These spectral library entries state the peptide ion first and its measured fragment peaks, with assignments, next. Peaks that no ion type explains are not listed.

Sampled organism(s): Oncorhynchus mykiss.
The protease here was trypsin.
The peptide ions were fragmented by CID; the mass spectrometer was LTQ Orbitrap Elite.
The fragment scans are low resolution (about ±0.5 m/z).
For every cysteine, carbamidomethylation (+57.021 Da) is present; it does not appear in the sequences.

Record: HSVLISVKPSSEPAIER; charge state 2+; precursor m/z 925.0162
437.31 34 b4
522.46 35 a5
532.50 62 b5-H2O
550.36 142 b5
585.43 224 y5
586.48 34 y5 13C
619.46 43 b6-H2O
637.46 56 b6
718.45 230 b7-H2O
736.47 170 b7
763.71 40 y14 2+
813.20 107 y15 2+
856.67 90 y16 2+
864.61 92 b8
888.48 43 y8
916.12 237 p-H2O 2+
985.51 999 y9
986.69 195 y9 13C
1113.65 487 y10
1114.63 136 y10 13C
1212.68 123 y11
1213.83 46 y11 13C
1264.77 134 b12
1265.80 28 b12 13C
1299.72 421 y12
1300.91 96 y12 13C
1412.95 153 y13
1413.97 32 y13 13C
1525.81 60 y14
1625.05 26 y15
1674.94 38 b16
1676.04 42 b16 13C
Match probability: 99%

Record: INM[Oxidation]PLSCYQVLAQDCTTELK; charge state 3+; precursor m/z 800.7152
260.28 157 y2
389.32 101 y3
490.37 110 y4
533.56 99 y9 2+
585.32 231 b5
590.01 83 y10 2+
611.90 276 b10 2+
668.39 289 b11 2+
751.43 189 y6
767.91 91 b13 2+
866.41 297 y7
908.47 140 y15 2+
956.09 113 b16 2+ or y16-H2O 2+
994.50 297 y8
997.60 125 b17-H2O 2+
1006.57 159 b17 2+
1013.73 92 y17 2+
1062.25 434 b18-H2O 2+
1065.56 266 y9
1071.19 999 b18 2+
1118.63 73 b19-H2O 2+
1123.45 85 b9
1127.72 735 b19 2+
1178.63 99 y10
1222.51 235 b10
Match probability: 98%

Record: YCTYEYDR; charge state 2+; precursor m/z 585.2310
324.17 208 b2
414.85 448 y6-H2O 2+
425.28 68 b3
453.27 90 y3
503.83 30 y7 2+
576.21 614 p-H2O 2+
745.36 248 y5
746.31 17 y5 13C
846.40 999 y6
847.49 104 y6 13C
1006.49 51 y7
Match probability: 99%

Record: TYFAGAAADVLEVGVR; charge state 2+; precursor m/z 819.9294
331.11 476 y3
430.44 534 y4
559.38 999 y5
593.39 218 b6-H2O
611.23 177 b6
664.34 367 b7-H2O
672.54 629 y6
682.34 209 b7
687.90 160 y14 2+
735.35 326 b8-H2O
753.33 382 b8
771.60 256 y7
810.98 140 p-H2O 2+
850.42 155 b9-H2O
868.59 220 b9 or y8-H2O
886.57 845 y8
949.54 184 b10-H2O
957.68 863 y9
967.37 398 b10
1028.63 749 y10
1062.51 402 b11-H2O
1080.65 763 b11
1156.66 564 y12
1209.74 277 b12 or y13-H2O
1227.69 275 y13
1308.60 759 b13
1365.73 344 b14
Match probability: 99%